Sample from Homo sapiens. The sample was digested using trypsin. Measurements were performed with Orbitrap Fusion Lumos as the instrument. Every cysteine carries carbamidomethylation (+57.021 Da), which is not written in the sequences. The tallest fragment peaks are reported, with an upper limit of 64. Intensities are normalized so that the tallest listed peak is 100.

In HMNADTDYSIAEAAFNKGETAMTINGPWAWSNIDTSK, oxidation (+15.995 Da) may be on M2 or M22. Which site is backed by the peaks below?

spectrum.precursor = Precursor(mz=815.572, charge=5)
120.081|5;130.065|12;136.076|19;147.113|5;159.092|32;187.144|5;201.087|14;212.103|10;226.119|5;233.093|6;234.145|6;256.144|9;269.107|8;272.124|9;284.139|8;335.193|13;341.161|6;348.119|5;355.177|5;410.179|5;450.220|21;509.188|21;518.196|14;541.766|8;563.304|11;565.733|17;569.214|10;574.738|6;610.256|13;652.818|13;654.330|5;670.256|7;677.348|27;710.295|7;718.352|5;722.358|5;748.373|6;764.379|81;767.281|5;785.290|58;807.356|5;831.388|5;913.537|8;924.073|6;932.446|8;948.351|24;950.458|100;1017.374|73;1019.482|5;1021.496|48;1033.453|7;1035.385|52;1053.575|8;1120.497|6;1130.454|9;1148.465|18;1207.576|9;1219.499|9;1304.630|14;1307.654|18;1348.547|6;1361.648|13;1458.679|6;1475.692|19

For b7+ at 785.290, b8+ at 948.351 and b9+ at 1035.385, M22 gives a match and placement on M2 gives none. The modified site is M22, giving HMNADTDYSIAEAAFNKGETAM(+15.99)TINGPWAWSNIDTSK.

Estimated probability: 99%
Interpreted peaks: 120.081 -> imm. F, 136.076 -> imm. Y, 147.113 -> y1+, 201.087 -> int. AE, 234.145 -> y2+, 256.144 -> int. PW-CO, 269.107 -> b2+, 272.124 -> int. AEA, 284.139 -> int. PW, 335.193 -> y3+, 341.161 -> int. GPW, 355.177 -> int. PWA, 450.220 -> y4+, 509.188 -> b9-H2O++, 518.196 -> b9++, 563.304 -> y5+, 565.733 -> b10-H2O++, 569.214 -> b5+, 574.738 -> b10++, 610.256 -> b11++, 652.818 -> y11++, 670.256 -> b6+, 677.348 -> y6+, 710.295 -> b13++, 764.379 -> y7+, 767.281 -> b7-H2O+, 785.290 -> b7+, 924.073 -> b26+++, 932.446 -> y8-H2O+, 948.351 -> b8+, 950.458 -> y8+, 1017.374 -> b9-H2O+, 1021.496 -> y9+, 1033.453 -> b19++, 1035.385 -> b9+, 1130.454 -> b10-H2O+, 1148.465 -> b10+, 1207.576 -> y10+, 1219.499 -> b11+, 1304.630 -> y11+, 1348.547 -> b12+, 1361.648 -> y12+, 1475.692 -> y13+